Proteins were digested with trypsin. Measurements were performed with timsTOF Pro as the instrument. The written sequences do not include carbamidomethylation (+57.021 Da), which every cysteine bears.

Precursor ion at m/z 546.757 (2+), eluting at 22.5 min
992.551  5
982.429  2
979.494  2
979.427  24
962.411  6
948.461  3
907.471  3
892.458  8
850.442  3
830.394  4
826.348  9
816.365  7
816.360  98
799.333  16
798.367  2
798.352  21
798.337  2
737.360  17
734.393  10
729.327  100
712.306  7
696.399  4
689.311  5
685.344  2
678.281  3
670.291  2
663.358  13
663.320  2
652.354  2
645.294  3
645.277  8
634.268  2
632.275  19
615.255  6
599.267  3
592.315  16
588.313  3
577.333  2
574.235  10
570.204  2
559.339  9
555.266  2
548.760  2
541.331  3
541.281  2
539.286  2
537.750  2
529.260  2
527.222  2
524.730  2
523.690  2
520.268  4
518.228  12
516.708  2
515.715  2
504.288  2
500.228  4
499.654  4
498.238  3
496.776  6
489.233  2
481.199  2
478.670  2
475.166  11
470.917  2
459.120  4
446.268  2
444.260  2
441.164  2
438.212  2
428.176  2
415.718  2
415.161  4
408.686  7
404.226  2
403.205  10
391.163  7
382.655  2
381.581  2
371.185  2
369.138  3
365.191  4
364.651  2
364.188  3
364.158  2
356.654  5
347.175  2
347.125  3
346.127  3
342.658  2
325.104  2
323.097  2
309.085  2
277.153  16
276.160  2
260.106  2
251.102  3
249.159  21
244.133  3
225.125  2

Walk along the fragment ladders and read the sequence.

The precursor ion (m/z 546.757, charge 2+) has a neutral mass of 1091.499 Da.

y ladder (C-terminus first), start = water + proton (19.018):
y? 403.205: +384.187 = an unresolved gap
y? 518.228: +115.023 = D
y? 632.275: +114.047 = N
y? 729.327: +97.052 = P
y? 816.360: +87.033 = S
y? 979.427: +163.067 = Y
The gap from the last y ion to the whole peptide (MH+) is 113.08, which corresponds to L/I

Beginning at a proton (1.007), read the b ions from the N-terminus:
b2 277.153: +276.146 = possibly L/I + Y (order not shown)
b3 364.188: +87.035 = S

Putting the steps together: LYSPND[384.187 Da]. This is not a full sequence. Any L could be I.

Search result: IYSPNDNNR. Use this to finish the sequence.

NNR accounts for the 384.187 gap (calc. 384.187).
Calculated mass 1091.500 Da; observed 1091.499 Da.

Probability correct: 0.99
Annotation: {"249.159": "a(2)", "251.102": "y(4)-NH3^2", "277.153": "b(2)", "356.654": "y(6)-NH3^2", "364.188": "b(3)", "403.205": "y(3)", "408.686": "y(7)^2", "500.228": "y(4)-H2O", "518.228": "y(4)", "537.750": "precursor-H2O^2", "615.255": "y(5)-NH3", "632.275": "y(5)", "712.306": "y(6)-NH3", "729.327": "y(6)", "798.352": "y(7)-H2O", "799.333": "y(7)-NH3", "816.360": "y(7)", "962.411": "y(8)-NH3", "979.427": "y(8)"}